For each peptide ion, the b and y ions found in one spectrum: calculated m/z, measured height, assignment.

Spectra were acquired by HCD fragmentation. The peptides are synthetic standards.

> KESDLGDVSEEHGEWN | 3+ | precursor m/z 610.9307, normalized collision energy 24
1. 133.06:56 <y1>
2. 319.14:18 <y2>
3. 466.22:5 <b9^2+>
4. 494.19:4 <y8^2+>
5. 573.29:5 <b5>
6. 630.31:4 <b6>
7. 663.79:4 <b12^2+>
8. 692.30:9 <b13^2+>
9. 745.34:41 <b7>
10. 756.83:100 <b14^2+>
11. 844.40:9 <b8>
12. 849.87:65 <b15^2+>
13. 900.35:6 <y7>
14. 987.38:12 <y8>

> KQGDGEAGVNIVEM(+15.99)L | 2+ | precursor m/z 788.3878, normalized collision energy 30
1. 132.10:4 <y1>
2. 279.14:100 <y2>
3. 314.18:3 <b3>
4. 408.18:33 <y3>
5. 421.70:8 <b9^2+>
6. 429.21:13 <b4>
7. 478.73:27 <b10^2+>
8. 507.25:15 <y4>
9. 535.27:39 <b11^2+>
10. 584.80:10 <b12^2+>
11. 615.27:15 <b6>
12. 620.33:5 <y5>
13. 649.32:10 <b13^2+>
14. 686.31:18 <b7>
15. 734.38:5 <y6>
16. 743.33:10 <b8>
17. 842.40:39 <b9>
18. 956.44:48 <b10>
19. 1069.53:52 <b11>
20. 1168.60:52 <b12>
21. 1297.64:19 <b13>

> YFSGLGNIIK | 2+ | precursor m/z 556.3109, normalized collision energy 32
1. 147.11:6 <y1>
2. 260.20:6 <y2>
3. 311.14:17 <b2>
4. 329.22:1 <y6^2+>
5. 373.28:3 <y3>
6. 398.17:2 <b3>
7. 455.19:1 <b4>
8. 487.32:2 <y4>
9. 544.35:15 <y5>
10. 657.43:6 <y6>
11. 714.45:19 <y7>
12. 801.48:100 <y8>
13. 852.43:1 <b8>
14. 948.55:17 <y9>

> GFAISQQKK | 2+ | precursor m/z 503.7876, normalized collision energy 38
1. 147.11:100 <y1>
2. 205.10:67 <b2>
3. 275.21:46 <y2>
4. 276.13:45 <b3>
5. 618.36:72 <y5>
6. 731.44:29 <y6>
7. 802.48:34 <y7>

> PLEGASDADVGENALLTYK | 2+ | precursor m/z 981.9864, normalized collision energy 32
1. 147.11:37 <y1>
2. 211.14:100 <b2>
3. 310.18:41 <y2>
4. 340.19:64 <b3>
5. 397.21:37 <b4>
6. 411.22:61 <y3>
7. 468.25:26 <b5>
8. 524.31:48 <y4>
9. 637.39:25 <y5>
10. 670.30:34 <b7>
11. 856.37:41 <b9>
12. 1008.54:52 <y9>
13. 1107.60:43 <y10>
14. 1222.63:22 <y11>
15. 1326.58:22 <b14>
16. 1408.70:26 <y13>
17. 1495.73:26 <y14>

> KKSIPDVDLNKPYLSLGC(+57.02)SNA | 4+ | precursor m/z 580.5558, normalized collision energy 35
1. 129.10:100 <b2^2+>
2. 204.10:33 <y2>
3. 257.20:25 <b2>
4. 277.69:3 <b5^2+>
5. 291.13:11 <y3>
6. 335.20:22 <b6^2+>
7. 344.23:5 <b3>
8. 384.73:27 <b7^2+>
9. 442.25:47 <b8^2+>
10. 445.93:2 <b12^3+>
11. 457.31:61 <b4>
12. 498.79:18 <b9^2+>
13. 500.28:7 <b13^3+>
14. 537.98:14 <b14^3+>
15. 555.81:10 <b10^2+>
16. 566.99:25 <b15^3+>
17. 619.86:11 <b11^2+>
18. 623.69:4 <b17^3+>
19. 669.39:30 <b6>
20. 749.92:28 <b13^2+>
21. 768.46:17 <b7>
22. 806.46:35 <b14^2+>
23. 849.97:74 <b15^2+>
24. 883.49:22 <b8>
25. 906.52:18 <b16^2+>
26. 935.03:22 <b17^2+>
27. 996.57:6 <b9>
28. 1110.62:5 <b10>

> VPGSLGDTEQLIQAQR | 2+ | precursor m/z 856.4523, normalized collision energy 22
1. 175.12:6 <y1>
2. 197.13:2 <b2>
3. 303.18:2 <y2>
4. 341.18:5 <b4>
5. 374.21:13 <y3>
6. 454.27:10 <b5>
7. 502.27:20 <y4>
8. 511.29:2 <b6>
9. 615.36:12 <y5>
10. 626.31:13 <b7>
11. 727.36:2 <b8>
12. 728.44:7 <y6>
13. 729.88:4 <y13^2+>
14. 758.39:7 <y14^2+>
15. 806.92:100 <y15^2+>
16. 984.46:4 <b10>
17. 985.54:6 <y8>
18. 1086.59:14 <y9>
19. 1097.55:7 <b11>
20. 1201.62:7 <y10>
21. 1210.63:15 <b12>
22. 1258.64:26 <y11>
23. 1338.69:6 <b13>
24. 1371.72:7 <y12>
25. 1409.73:2 <b14>
26. 1515.78:10 <y14>
27. 1537.79:4 <b15>